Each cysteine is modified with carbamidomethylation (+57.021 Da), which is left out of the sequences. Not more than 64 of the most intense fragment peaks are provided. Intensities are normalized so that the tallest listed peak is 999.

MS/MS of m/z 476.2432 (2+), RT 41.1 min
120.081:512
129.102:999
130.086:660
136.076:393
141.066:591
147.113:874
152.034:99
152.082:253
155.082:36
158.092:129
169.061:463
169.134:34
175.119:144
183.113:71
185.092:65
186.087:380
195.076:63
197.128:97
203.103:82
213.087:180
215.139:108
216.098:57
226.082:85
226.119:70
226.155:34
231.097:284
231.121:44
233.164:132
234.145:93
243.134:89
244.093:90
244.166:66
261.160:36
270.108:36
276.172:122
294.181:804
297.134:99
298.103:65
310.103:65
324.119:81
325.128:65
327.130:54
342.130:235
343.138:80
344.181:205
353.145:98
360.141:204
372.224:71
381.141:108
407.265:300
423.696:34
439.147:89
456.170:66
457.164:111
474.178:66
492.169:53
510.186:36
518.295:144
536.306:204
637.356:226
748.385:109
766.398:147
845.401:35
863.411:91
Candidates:
* ANETELFK	very strong
Mods: none | Elemental formula: C42H66N10O15 | Monoisotopic mass: 950.4709 Da | Precursor error: +1.0 ppm | Intensity explained: 70% | Bond coverage: 6 of 7 | Order not shown by the fragments: A1-N2
Fragment ions: imm(F) 120.081; y1-H2O 129.102; y1-NH3 130.086; y1 147.113; a2 158.092; b2-NH3 169.061; b2 186.087; internal ET-CO 203.103; internal ET-H2O 213.087; internal EL-CO 215.139; internal NE-CO 216.098; internal NE-H2O 226.082; internal ET 231.097; internal LF-CO 233.164; internal EL 243.134; internal NE 244.093; internal LF 261.160; y2-H2O 276.172; y2 294.181; b3-NH3 298.103; internal ETE-H2O 342.130; internal TEL 344.181; internal ETE 360.141; y3 407.265; y4-H2O 518.295; y4 536.306; y5 637.356; y6-H2O 748.385; y6 766.398; y7-NH3 863.411

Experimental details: This one is from Treponema denticola ATCC 35405. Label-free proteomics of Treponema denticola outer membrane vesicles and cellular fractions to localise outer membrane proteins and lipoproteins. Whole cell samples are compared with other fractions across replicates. Conditions of this sample: strain: ATCC 35405. Proteolysis was carried out with trypsin. Mass spectrometer used: Q Exactive.